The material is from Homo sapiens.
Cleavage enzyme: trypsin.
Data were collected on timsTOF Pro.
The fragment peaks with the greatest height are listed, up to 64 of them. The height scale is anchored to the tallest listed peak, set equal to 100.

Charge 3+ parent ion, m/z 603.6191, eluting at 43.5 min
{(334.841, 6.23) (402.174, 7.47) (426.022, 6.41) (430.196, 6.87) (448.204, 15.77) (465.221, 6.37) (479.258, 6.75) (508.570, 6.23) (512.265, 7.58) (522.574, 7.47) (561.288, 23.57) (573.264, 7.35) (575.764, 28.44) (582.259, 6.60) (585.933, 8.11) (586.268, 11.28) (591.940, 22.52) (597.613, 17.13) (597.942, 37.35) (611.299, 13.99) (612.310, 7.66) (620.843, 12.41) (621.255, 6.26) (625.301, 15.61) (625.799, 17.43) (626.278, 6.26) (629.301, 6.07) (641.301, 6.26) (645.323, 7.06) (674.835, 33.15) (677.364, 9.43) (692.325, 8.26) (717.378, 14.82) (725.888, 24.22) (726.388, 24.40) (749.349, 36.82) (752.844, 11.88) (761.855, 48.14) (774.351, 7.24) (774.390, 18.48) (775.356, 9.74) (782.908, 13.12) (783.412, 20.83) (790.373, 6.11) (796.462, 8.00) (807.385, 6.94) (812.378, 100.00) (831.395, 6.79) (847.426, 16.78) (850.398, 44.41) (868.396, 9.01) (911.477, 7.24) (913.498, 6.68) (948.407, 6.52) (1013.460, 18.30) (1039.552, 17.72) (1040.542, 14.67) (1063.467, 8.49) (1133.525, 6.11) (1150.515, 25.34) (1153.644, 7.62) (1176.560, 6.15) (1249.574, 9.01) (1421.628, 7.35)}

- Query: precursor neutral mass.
  1807.835 Da, obtained as 3 × (m/z − 1.00728).

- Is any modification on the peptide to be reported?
  Yes, propionamide on C4.

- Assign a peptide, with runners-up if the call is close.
  GQTC[+71.0371]VVHYTGMLEDGK (confident)

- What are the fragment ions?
  402.174: internal HYT
430.196: y4-H2O
448.204: y4
561.288: y5
575.764: y10++
597.613: p-H2O+++
597.942: p-NH3+++
625.301: y11++
625.799: y11++ isotope
641.301: b6-H2O
674.835: y12++
692.325: y6
749.349: y7
752.844: y13-H2O++
761.855: y13++
812.378: y14++
850.398: y8
1013.460: y9
1150.515: y10

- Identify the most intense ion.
  Peak m/z 812.378 -> y14++: the last 14 residues (TCVVHYTGMLEDGK), charge 2+.